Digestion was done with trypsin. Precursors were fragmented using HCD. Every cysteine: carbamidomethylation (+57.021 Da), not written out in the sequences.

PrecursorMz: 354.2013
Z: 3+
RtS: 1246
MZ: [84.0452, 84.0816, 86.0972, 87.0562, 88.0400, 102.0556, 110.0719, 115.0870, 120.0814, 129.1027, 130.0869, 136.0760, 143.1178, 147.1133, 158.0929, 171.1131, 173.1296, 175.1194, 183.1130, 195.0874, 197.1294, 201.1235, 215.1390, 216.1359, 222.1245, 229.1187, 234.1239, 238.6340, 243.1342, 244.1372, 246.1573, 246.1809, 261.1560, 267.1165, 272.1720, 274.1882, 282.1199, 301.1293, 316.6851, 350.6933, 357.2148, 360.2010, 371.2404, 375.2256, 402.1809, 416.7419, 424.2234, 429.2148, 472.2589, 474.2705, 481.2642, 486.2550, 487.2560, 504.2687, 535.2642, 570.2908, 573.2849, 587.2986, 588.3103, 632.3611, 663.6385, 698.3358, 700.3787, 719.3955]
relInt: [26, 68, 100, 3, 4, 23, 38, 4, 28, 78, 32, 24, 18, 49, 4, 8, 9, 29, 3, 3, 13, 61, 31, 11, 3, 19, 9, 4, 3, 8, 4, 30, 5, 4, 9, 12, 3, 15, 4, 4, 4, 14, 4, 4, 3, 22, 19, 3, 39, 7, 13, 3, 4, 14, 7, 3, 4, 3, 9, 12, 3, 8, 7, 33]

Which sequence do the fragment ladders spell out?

Precursor at m/z 354.2013 and 3+, hence neutral mass 1059.582 Da.

y series, C-terminal residue first, counted from water plus a proton (19.018):
y1 147.1133: +128.0955 = K
y2 246.1809: +99.0676 = V
y3 375.2256: +129.0447 = E
y4 504.2687: +129.0431 = E
y5 632.3611: +128.0924 = K
y6 719.3955: +87.0344 = S
Between the last y ion and the whole peptide (MH+): 341.19 = a gap (residues unknown)

Partial sequence: [gap 341.19]SKEEVK.

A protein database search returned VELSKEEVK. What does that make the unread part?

341.19 Da is VEL, whose residues add up to 341.195.
The peptide's calculated mass is 1059.581 Da.

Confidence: 0.99
Fragment ions: y1 +K (147.1133); y2 +V (246.1809); y3 +E (375.2256); y4 +E (504.2687); y5 +K (632.3611); y5++ (316.6851); y6 +S (719.3955); y6++ (360.2010); y7++ +L (416.7419); y8++ +E (481.2642); b2 +VE (229.1187); y1-H2O (129.1027); y1-NH3 (130.0869); y3-H2O (357.2148); y4-H2O (486.2550); y8-H2O++ (472.2589); a2 (201.1235); internal-EL-CO (215.1390); internal-SK (216.1359); internal-EL (243.1342); immonium E-H2O (84.0452); immonium K-NH3 (84.0816); immonium L/I (86.0972); immonium E (102.0556)